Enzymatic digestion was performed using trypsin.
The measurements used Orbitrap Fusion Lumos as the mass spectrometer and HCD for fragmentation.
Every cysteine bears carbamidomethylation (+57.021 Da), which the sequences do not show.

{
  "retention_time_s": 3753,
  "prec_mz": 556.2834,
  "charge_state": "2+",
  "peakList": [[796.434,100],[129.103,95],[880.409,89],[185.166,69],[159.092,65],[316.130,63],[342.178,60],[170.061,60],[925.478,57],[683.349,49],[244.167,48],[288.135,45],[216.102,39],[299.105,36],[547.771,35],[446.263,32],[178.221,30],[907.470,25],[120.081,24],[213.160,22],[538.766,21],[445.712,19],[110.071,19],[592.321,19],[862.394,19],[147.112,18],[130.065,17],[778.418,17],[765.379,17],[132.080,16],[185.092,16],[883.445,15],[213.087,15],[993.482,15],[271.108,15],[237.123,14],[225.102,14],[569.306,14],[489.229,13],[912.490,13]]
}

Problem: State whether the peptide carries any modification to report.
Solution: Modifications to report: none.

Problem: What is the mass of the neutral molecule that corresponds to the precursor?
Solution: From (m/z − 1.00728) × 2 we get 1110.552 Da.

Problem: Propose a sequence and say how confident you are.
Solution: WEINNIHSV [secure]

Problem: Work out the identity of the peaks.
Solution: imm. H = 110.071, imm. W = 159.092, a2 = 288.135, b2 = 316.130, y3 = 342.178, b7-NH3²⁺ = 445.712, b8-NH3²⁺ = 489.229, precursor-NH3²⁺ = 547.771, y5 = 569.306, y6 = 683.349, y7-H2O = 778.418, y7 = 796.434, y8-H2O = 907.470, y8 = 925.478